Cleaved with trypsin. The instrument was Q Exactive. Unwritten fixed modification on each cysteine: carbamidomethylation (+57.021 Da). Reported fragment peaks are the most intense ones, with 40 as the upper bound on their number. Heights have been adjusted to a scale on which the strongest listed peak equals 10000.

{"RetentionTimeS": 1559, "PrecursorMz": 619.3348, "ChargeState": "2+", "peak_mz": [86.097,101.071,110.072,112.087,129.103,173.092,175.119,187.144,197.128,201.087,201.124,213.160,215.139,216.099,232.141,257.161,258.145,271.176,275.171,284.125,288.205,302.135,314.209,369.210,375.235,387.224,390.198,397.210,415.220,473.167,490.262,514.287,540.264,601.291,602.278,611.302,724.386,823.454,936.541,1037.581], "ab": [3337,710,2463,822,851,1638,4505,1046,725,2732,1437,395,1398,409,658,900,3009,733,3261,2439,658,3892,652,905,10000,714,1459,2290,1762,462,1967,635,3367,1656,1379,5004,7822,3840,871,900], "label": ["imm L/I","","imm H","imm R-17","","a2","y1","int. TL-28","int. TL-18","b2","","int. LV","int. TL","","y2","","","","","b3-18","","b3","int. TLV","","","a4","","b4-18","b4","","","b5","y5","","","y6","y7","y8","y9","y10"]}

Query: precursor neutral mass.
From (m/z − 1.00728) × 2 we get 1236.655 Da.

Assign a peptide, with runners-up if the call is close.
AETLVLAGNHGR - very high, 99%

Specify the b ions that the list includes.
b2, b3, b4 and b5.

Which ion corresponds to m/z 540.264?
m/z 540.264 is y5: the last 5 residues (GNHGR), charge 1+.

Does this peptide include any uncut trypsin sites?
No.